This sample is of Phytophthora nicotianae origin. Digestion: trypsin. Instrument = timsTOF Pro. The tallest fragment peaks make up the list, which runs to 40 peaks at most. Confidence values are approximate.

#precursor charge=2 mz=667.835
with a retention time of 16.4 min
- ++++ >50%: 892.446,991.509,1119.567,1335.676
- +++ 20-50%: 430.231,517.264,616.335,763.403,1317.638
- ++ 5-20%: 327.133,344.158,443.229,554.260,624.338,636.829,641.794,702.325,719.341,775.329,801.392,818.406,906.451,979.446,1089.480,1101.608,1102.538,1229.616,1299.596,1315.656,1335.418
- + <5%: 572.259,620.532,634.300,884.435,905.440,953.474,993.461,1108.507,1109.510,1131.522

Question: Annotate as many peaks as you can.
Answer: 430.231 y_4 | 517.264 y_5 +S | 616.335 y_6 +V | 763.403 y_7 +F | 892.446 y_8 +E | 991.509 y_9 +V | 1119.567 y_10 +Q | 344.158 b_3 +SQQ | 443.229 b_4 +V | 719.341 b_6 +EF | 818.406 b_7 +V | 905.440 b_8 +S | 1102.538 y_10-17 | 1229.616 y_11-18 | 327.133 b_3-17 | 554.260 b_5-18 | 801.392 b_7-17

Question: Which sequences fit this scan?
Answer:
- SQQVEFVSPGEK | secure

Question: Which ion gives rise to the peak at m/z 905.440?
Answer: The signal at m/z 905.440 is annotated b_8: the first 8 residues (SQQVEFVS), charge 1+.

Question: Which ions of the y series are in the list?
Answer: y4, y5, y6, y7, y8, y9 and y10.

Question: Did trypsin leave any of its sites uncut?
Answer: No missed sites.

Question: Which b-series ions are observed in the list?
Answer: b3, b4, b6, b7 and b8.